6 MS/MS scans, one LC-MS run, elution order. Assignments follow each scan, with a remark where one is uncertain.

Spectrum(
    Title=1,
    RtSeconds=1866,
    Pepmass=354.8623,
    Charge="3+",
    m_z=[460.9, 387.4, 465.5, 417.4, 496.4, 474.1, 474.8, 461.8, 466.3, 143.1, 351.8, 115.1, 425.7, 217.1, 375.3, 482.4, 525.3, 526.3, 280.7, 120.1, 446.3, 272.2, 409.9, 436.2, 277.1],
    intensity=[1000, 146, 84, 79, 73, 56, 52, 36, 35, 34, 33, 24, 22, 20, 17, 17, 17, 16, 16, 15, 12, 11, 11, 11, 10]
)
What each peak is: 115.1 is a2+, 143.1 is b2+, 351.8 is y6++, 387.4 is y7++, 460.9 is y8++, 496.4 is y9++
Putative peptide: AAFAAAK(cam)AER (confidence 0.75) / something else (confidence 0.25)
Observed mass: 1061.565 Da

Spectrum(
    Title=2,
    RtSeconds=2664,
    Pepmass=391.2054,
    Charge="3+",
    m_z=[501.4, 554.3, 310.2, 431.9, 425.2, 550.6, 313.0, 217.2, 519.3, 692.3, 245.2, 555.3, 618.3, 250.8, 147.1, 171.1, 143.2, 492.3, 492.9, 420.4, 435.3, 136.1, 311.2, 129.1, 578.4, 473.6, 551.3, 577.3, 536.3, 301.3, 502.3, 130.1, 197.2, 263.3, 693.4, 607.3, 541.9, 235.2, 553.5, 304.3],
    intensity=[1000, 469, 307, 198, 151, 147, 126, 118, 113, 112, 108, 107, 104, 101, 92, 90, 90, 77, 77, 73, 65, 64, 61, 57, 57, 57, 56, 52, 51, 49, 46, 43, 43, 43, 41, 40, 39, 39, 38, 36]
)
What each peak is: 129.1 is y1-H2O+, 136.1 is Imm-Y, 143.2 is a2+, 147.1 is y1+, 171.1 is b2+, 310.2 is y2+, 425.2 is y3+, 431.9 is b7++, 492.3 is y7-H2O++, 501.4 is y7++, 519.3 is b4+, 550.6 is y8++, 554.3 is y4+, 555.3 is y4+ iso1, 618.3 is b5+
Putative peptide: AVK(cam)YVEDYK (confidence 0.75) / something else (confidence 0.25)
Observed mass: 1170.594 Da

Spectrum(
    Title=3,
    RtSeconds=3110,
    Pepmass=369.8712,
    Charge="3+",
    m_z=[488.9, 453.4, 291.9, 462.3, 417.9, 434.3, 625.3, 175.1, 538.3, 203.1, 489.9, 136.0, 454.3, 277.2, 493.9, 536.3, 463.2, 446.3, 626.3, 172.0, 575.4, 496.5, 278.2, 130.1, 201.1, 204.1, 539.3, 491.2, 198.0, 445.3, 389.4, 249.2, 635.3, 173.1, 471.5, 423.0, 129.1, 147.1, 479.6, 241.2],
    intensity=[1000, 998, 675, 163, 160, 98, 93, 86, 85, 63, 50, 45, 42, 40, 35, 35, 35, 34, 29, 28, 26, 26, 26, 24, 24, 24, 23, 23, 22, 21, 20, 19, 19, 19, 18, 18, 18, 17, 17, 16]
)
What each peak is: 130.1 is y1-NH3+, 175.1 is a2+, 203.1 is b2+, 389.4 is y7++, 417.9 is y8++, 453.4 is y9++, 488.9 is y10++, 536.3 is y4+
Putative peptide: MAAGAGIK(cam)FGK (confidence 0.70) / something else (confidence 0.30)
Observed mass: 1106.592 Da

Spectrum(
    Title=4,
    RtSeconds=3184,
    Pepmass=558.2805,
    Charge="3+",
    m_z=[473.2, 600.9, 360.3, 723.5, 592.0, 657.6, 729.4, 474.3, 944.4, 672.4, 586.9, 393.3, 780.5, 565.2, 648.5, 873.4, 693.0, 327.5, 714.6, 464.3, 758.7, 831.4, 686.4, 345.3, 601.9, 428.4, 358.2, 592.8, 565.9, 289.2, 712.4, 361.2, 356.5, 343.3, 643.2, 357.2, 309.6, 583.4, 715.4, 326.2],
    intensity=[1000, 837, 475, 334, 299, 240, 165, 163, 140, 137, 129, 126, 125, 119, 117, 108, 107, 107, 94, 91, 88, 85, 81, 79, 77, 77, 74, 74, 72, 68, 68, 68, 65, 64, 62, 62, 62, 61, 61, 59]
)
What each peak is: 289.2 is y2+, 358.2 is a4+, 360.3 is y3+, 361.2 is y3+ iso1, 473.2 is y4+, 474.3 is y4+ iso1, 565.2 is b11++, 592.0 is b12-H2O++, 600.9 is b12++, 648.5 is b13-H2O++, 657.6 is b13++, 672.4 is y6+, 693.0 is b14++, 712.4 is y7-NH3+, 723.5 is y14++, 729.4 is y7+, 780.5 is y15++, 873.4 is b8+, 944.4 is b9+
Putative peptide: INSAK(cm)DDAAGQAIANR (confidence 0.65) / something else (confidence 0.35)
Observed mass: 1671.820 Da

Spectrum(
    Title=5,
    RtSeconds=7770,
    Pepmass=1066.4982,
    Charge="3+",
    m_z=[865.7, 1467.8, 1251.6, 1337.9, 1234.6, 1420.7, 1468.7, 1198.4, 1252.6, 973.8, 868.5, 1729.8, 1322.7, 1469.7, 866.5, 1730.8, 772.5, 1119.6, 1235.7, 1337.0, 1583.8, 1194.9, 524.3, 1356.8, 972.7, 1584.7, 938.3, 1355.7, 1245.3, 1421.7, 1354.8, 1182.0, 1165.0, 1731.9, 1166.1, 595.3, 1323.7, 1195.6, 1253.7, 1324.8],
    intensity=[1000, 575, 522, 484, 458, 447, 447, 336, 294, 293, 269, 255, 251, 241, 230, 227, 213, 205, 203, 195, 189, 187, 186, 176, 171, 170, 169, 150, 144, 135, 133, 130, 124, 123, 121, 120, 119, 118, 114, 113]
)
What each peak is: 524.3 is y4+, 595.3 is y5+, 865.7 is y14++, 868.5 is y7+, 938.3 is b16++, 1198.4 is y20++, 1234.6 is y10-NH3+, 1235.7 is y10-NH3+ iso1, 1251.6 is y10+, 1252.6 is y10+ iso1, 1322.7 is y11+, 1323.7 is y11+ iso1, 1337.9 is b23++, 1355.7 is b12+, 1469.7 is y12+, 1729.8 is y14+, 1730.8 is y14+ iso1
Putative peptide: IN(deam)FIENAPGHNFIPYFAGYYC(cam)LAGYER (confidence 0.35) / INFIENAPGHN(deam)FIPYFAGYYC(cam)LAGYER (confidence 0.25) / INFIEN(deam)APGHNFIPYFAGYYC(cam)LAGYER (confidence 0.15) / INFIENAPGHNFIPYFAGYYC(cam)LAGYER isolated at M+1 (confidence 0.05) / something else (confidence 0.20)
Observed mass: 3196.473 Da

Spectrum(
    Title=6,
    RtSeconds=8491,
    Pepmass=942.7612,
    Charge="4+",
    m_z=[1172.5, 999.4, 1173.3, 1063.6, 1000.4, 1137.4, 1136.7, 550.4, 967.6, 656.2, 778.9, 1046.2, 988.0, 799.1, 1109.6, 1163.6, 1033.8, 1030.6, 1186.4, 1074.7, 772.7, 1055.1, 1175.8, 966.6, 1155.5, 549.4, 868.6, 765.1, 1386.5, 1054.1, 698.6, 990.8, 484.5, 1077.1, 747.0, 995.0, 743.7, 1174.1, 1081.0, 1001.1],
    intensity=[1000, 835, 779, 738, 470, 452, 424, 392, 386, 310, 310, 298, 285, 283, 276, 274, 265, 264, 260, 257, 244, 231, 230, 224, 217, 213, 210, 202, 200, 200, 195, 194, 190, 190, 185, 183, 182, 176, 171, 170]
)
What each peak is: 484.5 is b8++, 656.2 is b11++, 743.7 is y15++, 778.9 is y16++, 868.6 is b7+, 967.6 is b8+, 1063.6 is y21++, 1137.4 is y22++, 1163.6 is y23-H2O++, 1172.5 is y23++, 1186.4 is y12+
Putative peptide: RIEEIINVIDDIAFQTNLLALN(deam)AAVEAARAGEQGK isolated at M+1 (confidence 0.50) / RIEEIINVIDDIAFQTNLLALNAAVEAARAGEQ(deam)GK isolated at M+1 (confidence 0.15) / RIEEIINVIDDIAFQTNLLALNAAVEAARAGEQGK isolated at M+2 (confidence 0.10) / RIEEIINVIDDIAFQTN(deam)LLALNAAVEAARAGEQGK isolated at M+1 (confidence 0.10) / something else (confidence 0.15)
A deamidated peptide is hard to tell from a heavier isotope of the unmodified one.
Observed mass: 3767.016 Da (M+1 peak)

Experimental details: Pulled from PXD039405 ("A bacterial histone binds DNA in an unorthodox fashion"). Conditions of this sample: organism: Bdellovibrio bacteriovorus; material: cells; extract: sucrose gradient top fraction (soluble cytosolic proteins); method: LTQ Orbitrap Velos, CID, 120 min stepped gradient. Protease: trypsin. These are CID spectra. MS2 resolution: low (0.5 m/z tolerance).